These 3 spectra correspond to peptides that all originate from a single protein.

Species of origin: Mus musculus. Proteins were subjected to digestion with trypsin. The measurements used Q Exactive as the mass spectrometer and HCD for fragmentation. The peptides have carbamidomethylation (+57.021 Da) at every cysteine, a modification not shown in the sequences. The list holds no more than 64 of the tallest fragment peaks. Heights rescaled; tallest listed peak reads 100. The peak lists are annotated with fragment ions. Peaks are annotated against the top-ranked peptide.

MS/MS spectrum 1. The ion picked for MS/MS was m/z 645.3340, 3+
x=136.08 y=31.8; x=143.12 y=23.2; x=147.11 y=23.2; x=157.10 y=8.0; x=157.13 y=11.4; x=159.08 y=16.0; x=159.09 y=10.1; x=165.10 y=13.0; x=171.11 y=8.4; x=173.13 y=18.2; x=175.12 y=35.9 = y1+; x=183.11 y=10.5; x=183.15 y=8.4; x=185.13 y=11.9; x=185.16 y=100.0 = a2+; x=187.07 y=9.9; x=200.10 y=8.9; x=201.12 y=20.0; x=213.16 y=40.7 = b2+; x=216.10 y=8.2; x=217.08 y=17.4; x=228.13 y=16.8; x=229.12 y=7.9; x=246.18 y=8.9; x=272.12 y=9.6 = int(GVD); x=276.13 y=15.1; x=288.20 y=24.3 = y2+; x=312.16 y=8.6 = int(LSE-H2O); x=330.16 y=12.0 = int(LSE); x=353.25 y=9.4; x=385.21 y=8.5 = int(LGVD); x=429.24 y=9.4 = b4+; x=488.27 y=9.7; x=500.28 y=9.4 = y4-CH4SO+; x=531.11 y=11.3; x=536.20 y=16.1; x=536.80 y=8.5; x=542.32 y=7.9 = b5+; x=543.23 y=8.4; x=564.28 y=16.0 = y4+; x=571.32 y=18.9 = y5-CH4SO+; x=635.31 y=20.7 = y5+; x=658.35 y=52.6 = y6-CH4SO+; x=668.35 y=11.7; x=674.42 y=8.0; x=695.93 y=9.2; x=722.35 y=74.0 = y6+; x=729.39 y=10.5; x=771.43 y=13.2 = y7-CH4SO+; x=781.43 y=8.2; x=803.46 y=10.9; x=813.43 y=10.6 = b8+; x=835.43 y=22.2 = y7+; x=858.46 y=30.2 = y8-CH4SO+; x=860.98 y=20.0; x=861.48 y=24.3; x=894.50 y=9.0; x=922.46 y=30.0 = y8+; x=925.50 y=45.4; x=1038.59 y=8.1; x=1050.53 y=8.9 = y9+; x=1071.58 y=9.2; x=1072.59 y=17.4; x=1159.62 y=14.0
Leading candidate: VLSELGVDAQSLSAM(ox)EIR (high, 99%)

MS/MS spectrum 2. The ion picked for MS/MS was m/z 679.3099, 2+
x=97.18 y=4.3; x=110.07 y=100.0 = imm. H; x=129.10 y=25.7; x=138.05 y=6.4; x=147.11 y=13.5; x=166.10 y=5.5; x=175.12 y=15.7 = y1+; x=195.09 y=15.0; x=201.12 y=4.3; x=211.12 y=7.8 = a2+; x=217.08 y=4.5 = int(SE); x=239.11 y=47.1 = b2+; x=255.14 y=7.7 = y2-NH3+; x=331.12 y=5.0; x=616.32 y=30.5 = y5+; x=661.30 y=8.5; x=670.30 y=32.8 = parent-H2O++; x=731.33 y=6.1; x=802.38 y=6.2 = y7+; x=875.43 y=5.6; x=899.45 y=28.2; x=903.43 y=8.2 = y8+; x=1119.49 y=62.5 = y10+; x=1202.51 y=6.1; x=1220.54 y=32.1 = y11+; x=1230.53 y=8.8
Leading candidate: HTSETADALCPR (high, 99%)

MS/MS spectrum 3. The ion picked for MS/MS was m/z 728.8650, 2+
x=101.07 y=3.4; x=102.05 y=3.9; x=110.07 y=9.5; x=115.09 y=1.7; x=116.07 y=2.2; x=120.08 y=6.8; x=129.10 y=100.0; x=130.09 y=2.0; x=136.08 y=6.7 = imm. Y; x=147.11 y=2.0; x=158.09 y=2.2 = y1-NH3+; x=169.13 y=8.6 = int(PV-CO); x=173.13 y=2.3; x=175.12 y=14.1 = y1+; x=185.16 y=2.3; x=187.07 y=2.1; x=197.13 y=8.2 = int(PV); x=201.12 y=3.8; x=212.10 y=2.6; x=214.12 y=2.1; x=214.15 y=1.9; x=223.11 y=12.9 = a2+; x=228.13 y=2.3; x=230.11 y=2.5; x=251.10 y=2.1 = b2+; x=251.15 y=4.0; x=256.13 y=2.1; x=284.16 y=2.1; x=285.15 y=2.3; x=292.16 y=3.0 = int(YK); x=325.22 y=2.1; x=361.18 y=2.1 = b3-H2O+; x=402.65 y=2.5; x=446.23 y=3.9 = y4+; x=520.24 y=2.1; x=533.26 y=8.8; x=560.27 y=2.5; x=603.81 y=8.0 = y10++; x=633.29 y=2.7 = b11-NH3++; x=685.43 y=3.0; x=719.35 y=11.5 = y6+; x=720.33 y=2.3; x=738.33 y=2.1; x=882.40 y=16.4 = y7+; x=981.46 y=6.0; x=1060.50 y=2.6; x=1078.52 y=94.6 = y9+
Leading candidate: SYKPVYWSPSSR (high, 99%)

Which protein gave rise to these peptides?
Isoleucine--tRNA ligase, mitochondrial (Iars2, Q8BIJ6).

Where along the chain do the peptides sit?
VLSELGVDAQSLSAMEIR (164-181), SYKPVYWSPSSR (239-250), HTSETADALCPR (993-1004).

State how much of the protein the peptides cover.
42 of 1012 residues (4%).